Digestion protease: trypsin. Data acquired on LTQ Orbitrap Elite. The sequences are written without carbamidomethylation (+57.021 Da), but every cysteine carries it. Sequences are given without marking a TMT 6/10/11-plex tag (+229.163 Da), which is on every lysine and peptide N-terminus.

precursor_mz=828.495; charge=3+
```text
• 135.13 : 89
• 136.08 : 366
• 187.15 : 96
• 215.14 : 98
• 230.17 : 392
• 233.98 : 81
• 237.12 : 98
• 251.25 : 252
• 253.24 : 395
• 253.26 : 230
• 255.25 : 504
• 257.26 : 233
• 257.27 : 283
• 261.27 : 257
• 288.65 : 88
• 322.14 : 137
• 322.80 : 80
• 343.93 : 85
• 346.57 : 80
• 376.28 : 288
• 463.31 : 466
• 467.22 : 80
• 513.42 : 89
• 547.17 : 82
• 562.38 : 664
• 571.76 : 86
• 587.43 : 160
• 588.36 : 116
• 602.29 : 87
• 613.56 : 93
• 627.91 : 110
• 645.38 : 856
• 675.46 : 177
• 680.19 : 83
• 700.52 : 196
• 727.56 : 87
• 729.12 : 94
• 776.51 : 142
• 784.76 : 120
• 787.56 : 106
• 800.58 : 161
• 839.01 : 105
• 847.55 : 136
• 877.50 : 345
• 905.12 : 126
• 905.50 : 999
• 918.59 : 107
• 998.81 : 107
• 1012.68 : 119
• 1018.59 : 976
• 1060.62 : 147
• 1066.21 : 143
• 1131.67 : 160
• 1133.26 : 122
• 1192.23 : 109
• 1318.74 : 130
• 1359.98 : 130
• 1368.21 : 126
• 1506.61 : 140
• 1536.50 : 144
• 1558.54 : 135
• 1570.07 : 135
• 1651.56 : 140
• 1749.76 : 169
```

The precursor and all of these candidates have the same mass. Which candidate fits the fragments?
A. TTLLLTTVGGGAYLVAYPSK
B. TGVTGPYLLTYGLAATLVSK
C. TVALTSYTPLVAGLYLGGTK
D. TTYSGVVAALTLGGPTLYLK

B fits best. b and y ions with a match: 2 for A, 12 for B, 1 for C and 1 for D.

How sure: 0.99
Ions assigned:
y1 376.28
y2 463.31
y3 562.38
y4 675.46
y5 776.51
y6 847.55
y7 918.59
b4 588.36
b5 645.38
b7 905.50
b8 1018.59
b9 1131.67
a7 877.50
int(LT-CO) 187.15
int(LT) 215.14
int(TYG) 322.14
imm Y 136.08
tag ion 230.17